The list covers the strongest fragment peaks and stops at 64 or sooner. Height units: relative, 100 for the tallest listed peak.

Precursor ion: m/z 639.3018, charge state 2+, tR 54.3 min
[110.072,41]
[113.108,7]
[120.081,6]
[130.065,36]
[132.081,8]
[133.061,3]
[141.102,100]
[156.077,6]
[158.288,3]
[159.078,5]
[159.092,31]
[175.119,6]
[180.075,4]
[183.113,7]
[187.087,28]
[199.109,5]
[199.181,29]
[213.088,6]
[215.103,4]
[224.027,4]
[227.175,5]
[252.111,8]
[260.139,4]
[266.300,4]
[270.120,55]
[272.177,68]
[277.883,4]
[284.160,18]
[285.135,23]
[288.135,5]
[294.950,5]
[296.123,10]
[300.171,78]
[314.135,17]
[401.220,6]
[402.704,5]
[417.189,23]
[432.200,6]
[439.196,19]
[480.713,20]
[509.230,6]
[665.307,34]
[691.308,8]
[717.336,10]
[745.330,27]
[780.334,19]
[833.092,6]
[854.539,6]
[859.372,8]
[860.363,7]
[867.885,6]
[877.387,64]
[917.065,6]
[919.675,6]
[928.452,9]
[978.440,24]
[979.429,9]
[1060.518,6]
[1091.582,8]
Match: IWTPDTFFHN
Conf.: very high
Modified residues: none | Observed mass: 1276.589 Da
Matched peaks: 133.061 y1, 270.120 y2, 417.189 y3, 665.307 y5, 780.334 y6, 877.387 y7, 439.196 y7²⁺, 978.440 y8, 300.171 b2, 401.220 b3, 252.111 y2-H2O, 859.372 y7-H2O, 860.363 y7-NH3, 480.713 y8-H2O²⁺, 272.177 a2, 199.109 int(TP), 213.088 int(PD), 260.139 int(WT-CO), 285.135 int(FH), 288.135 int(WT), 296.123 int(TPD-H2O), 314.135 int(TPD), 745.330 int(PDTFFH), 110.072 imm. H, 120.081 imm. F, 159.092 imm. W

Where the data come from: Taxon: Homo sapiens. Fragmentation was carried out by HCD.